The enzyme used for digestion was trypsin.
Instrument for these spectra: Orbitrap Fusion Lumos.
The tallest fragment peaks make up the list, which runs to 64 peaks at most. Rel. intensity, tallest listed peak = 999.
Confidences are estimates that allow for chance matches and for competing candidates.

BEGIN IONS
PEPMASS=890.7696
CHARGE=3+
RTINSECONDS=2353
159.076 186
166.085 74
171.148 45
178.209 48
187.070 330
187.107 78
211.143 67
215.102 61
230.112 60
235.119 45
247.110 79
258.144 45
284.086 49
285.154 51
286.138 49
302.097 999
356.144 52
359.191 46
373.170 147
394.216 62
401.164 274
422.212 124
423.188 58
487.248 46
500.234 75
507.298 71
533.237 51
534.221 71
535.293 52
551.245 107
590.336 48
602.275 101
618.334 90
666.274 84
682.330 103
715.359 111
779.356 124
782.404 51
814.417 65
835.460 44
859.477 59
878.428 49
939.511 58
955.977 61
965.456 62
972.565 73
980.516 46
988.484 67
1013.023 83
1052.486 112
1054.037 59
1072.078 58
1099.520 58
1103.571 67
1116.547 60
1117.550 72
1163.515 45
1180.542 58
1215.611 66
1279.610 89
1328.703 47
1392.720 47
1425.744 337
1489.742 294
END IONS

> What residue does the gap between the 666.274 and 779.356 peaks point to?
That is a gap of 113.082, so it matches leucine or isoleucine (L/I) (residue mass 113.084).

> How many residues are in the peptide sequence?
24 amino acid residues.

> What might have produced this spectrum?
DADVVM(+15.99)LGNLHPLVQSSVLDQM(+15.99)EK
Assignment confidence: 99%
Could also be: none

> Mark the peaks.
y3 423.188
y4 551.245
y5 666.274
y6 779.356
y7 878.428
y8 965.456
y9 1052.486
y10 1180.542
y11 1279.610
y13 1489.742
y17^2 955.977
b2 187.070
b3 302.097
b4 401.164
b5 500.234
y2-18 258.144
y3-64 359.191
y4-64 487.248
y4-18 533.237
y4-17 534.221
y5-64 602.275
y6-64 715.359
y9-64 988.484
y10-64 1116.547
y10-17 1163.515
y11-64 1215.611
y12-64 1328.703
y13-64 1425.744
b3-18 284.086
b11-64 1117.550
a2 159.076
a4 373.170
internal SV 187.107
internal PL 211.143
internal DV 215.102
internal HP 235.119
internal VM(+15.99) 247.110
internal LGN 285.154
internal ADV 286.138
internal GNLH 422.212